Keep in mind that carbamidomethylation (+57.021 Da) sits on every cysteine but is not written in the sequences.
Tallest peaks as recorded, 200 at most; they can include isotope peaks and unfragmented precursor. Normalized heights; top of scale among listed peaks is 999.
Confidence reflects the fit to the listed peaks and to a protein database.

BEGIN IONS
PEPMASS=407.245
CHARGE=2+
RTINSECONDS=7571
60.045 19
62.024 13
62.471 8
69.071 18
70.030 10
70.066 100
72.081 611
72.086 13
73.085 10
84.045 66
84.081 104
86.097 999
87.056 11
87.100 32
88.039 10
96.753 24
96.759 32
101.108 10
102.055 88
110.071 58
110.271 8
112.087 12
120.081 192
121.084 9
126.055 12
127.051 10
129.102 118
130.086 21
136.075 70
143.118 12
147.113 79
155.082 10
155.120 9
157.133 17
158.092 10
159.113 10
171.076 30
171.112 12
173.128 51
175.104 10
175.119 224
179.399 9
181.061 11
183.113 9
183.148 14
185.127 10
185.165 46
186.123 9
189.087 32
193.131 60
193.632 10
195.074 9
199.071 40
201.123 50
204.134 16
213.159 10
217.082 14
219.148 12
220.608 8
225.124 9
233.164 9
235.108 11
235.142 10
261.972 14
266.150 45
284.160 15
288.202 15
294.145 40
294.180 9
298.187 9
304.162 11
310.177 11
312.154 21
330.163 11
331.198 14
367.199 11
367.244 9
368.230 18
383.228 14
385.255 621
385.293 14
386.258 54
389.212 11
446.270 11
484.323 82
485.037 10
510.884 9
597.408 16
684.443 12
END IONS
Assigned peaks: 175.12 (y1) | 288.20 (y2) | 385.26 (y3) | 484.32 (y4) | 597.41 (y5) | 684.44 (y6) | 217.08 (b2) | 330.16 (b3) | 158.09 (y1-NH3) | 367.24 (y3-H2O) | 368.23 (y3-NH3) | 199.07 (b2-H2O) | 312.15 (b3-H2O) | 102.06 (a1) | 189.09 (a2) | 173.13 (internal SL-CO) | 183.11 (internal SL-H2O) | 185.17 (internal LV-CO) | 201.12 (internal SL) | 213.16 (internal LV) | 60.05 (immonium S) | 70.07 (immonium P) | 72.08 (immonium V) | 84.05 (immonium E-H2O) | 86.10 (immonium L/I) | 112.09 (immonium R-NH3) | 73.09 (immonium V 13C) | 87.10 (immonium L/I 13C) | 386.26 (y3 13C)
Sequence: ESLVPLR, near certain
Mods: none | Formula: C36H64N10O11 | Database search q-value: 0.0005 | Protein: Multifunctional fusion protein (TRIADDRAFT_26837, B3S075) | Protein positions: 520-526 | Observed mass: 812.475 Da | Stretches of unproven order: none

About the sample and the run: Sample from Trichoplax sp. H2. The protease here was trypsin. Tandem mass spectra were obtained on Q Exactive by means of HCD fragmentation.